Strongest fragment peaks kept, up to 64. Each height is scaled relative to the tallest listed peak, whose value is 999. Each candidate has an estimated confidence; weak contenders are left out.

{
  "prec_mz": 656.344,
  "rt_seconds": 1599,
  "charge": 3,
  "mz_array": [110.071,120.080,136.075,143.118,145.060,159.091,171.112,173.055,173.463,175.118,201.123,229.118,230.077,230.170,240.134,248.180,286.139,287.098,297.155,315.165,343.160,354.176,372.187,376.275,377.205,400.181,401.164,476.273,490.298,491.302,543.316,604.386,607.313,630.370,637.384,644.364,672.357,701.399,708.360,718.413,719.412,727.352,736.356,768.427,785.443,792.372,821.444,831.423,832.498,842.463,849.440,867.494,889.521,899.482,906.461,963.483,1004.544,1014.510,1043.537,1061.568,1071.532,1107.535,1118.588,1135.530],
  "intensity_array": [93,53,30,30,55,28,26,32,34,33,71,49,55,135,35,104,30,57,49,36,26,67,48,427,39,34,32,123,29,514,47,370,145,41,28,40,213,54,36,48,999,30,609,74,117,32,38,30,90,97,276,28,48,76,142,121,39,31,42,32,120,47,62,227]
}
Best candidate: [TMT6plex]-M[Oxidation]VMEIGGN[Deamidated]GIDLDK[TMT6plex]
Estimated confidence: 99%
Other possibilities: -
Backbone bonds with an ion: 13 of 13
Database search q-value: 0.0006
Source protein: fumarate reductase (NADH) (CTHT_0054940, G0SBV6)
Protein positions: 232-245
Taxon: Chaetomium thermophilum
Measured neutral mass: 1966.010 Da
Residues the ladder does not order: none
Fragment matches: 376.275 (y1) | 491.302 (y2) | 604.386 (y3) | 719.412 (y4) | 832.498 (y5) | 889.521 (y6) | 1004.544 (y7) | 1061.568 (y8) | 1118.588 (y9) | 377.205 (b1) | 476.273 (b2) | 607.313 (b3) | 736.356 (b4) | 849.440 (b5) | 906.461 (b6) | 963.483 (b7) | 1135.530 (b9) | 701.399 (y4-H2O) | 543.316 (b3-CH4SO) | 672.357 (b4-CH4SO) | 785.443 (b5-CH4SO) | 831.423 (b5-H2O) | 842.463 (b6-CH4SO) | 899.482 (b7-CH4SO) | 1014.510 (b8-CH4SO) | 1071.532 (b9-CH4SO) | 708.360 (a4) | 821.444 (a5) | 1107.535 (a9) | 143.118 (internal-IG-CO) | 145.060 (internal-GN[Deamidated]-CO) | 171.112 (internal-IG) | 173.055 (internal-GN[Deamidated]) | 201.123 (internal-ID-CO) | 229.118 (internal-ID) | 230.077 (internal-GGN[Deamidated]) | 286.139 (internal-N[Deamidated]GI) | 287.098 (internal-GGN[Deamidated]G) | 343.160 (internal-IGGN[Deamidated]) | 401.164 (internal-N[Deamidated]GID) | 230.170 (cleaved tag)

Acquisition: The sample is from Thermochaetoides thermophila. Experimental condition: strain: CGMCC 3.17990; material: mycelium; medium: CCM medium; time: 3 days growth; temperature: 30, 50 and 55 °C mixed in one TMT set; fraction: 9. The peptides result from digestion with trypsin. Instrument: Q Exactive Plus; fragmentation: HCD.